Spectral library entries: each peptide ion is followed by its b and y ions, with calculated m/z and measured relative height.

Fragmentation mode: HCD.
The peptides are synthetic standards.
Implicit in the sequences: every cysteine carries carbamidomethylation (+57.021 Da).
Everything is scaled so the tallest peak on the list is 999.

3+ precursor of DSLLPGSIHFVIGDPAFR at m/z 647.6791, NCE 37
[
490.277[999] y(4)
1021.547[238] y(9)
874.478[182] y(8)
756.902[179] y(14)++
316.150[155] b(3)
775.410[129] y(7)
1158.605[128] y(10)
662.326[95] y(6)
203.066[87] b(2)
175.119[87] y(1)
579.806[78] y(10)++
]

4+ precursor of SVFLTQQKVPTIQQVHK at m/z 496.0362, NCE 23
[
599.012[999] y(15)+++
187.108[148] b(2)
767.939[117] y(13)++
512.295[106] y(13)+++
549.990[104] y(14)+++
475.775[71] y(8)++
950.542[46] y(8)
717.415[22] y(12)++
639.357[18] y(5)
334.176[15] b(3)
589.356[15] y(10)++
653.385[15] y(11)++
824.481[11] y(14)++
632.035[10] y(16)+++
478.612[9] y(12)+++
853.489[8] y(7)
466.764[8] b(8)++
525.309[8] y(9)++
284.172[5] y(2)
147.113[5] y(1)
752.441[5] y(6)
511.299[4] y(4)
383.240[3] y(3)
320.182[3] y(5)++
376.724[2] y(6)++
]

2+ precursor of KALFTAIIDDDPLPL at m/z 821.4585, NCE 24
[
229.155[999] y(2)
1413.762[450] b(13)
1203.626[67] b(11)
650.843[65] b(12)++
745.461[52] b(7)
858.545[40] b(8)
439.292[24] y(4)
897.456[19] y(8)
632.377[19] b(6)
1300.678[15] b(12)
602.316[13] b(11)++
1088.599[12] b(10)
755.911[10] b(14)++
342.239[10] y(3)
973.572[10] b(9)
460.292[9] b(4)
784.372[9] y(7)
561.340[8] b(5)
313.223[6] b(3)
1010.540[6] y(9)
707.385[5] b(13)++
554.318[4] y(5)
132.102[3] y(1)
1182.625[2] y(11)
1081.578[2] y(10)
1329.694[2] y(12)
200.139[2] b(2)
]

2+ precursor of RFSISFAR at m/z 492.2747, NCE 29
[
175.119[999] y(1)
827.441[834] y(7)
809.430[588] b(7)
738.393[517] b(6)
680.373[427] y(6)
591.325[308] b(5)
480.257[121] y(4)
593.341[117] y(5)
504.293[78] b(4)
393.224[25] y(3)
246.156[25] y(2)
]

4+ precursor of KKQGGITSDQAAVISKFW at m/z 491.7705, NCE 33
[
522.278[999] b(10)++
129.102[912] b(2)++
557.796[846] b(11)++
567.293[735] y(4)
458.248[721] b(9)++
680.377[534] y(5)
593.315[530] b(12)++
352.166[424] y(2)
480.261[250] y(3)
779.445[211] y(6)
205.097[199] y(1)
340.692[121] y(5)++
612.383[92] b(6)
642.849[90] b(13)++
915.489[68] b(9)
713.430[61] b(7)
348.521[58] b(10)+++
357.219[53] b(7)++
400.735[53] b(8)++
850.482[52] y(7)
390.226[39] y(6)++
257.197[38] b(2)
499.299[38] b(5)
385.256[35] b(3)
538.305[29] b(16)+++
800.462[25] b(8)
1043.548[22] b(10)
372.200[18] b(11)+++
1185.622[11] b(12)
306.695[10] b(6)++
]